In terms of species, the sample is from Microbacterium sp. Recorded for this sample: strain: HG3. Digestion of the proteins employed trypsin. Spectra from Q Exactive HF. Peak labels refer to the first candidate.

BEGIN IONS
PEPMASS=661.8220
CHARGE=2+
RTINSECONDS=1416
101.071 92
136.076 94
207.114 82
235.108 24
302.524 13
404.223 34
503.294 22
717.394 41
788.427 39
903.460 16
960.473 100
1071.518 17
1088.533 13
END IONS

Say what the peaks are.
404.22: y4
503.29: y5 +V
717.39: y7 +DV
788.43: y8 +A
903.46: y9 +D
960.47: y10 +G
1088.53: y11 +Q
235.11: b2 +YA
1071.52: y11-NH3
207.11: a2
101.07: imm(Q)
136.08: imm(Y)

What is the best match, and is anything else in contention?
YAQGDADVVAASR
P(correct): 99%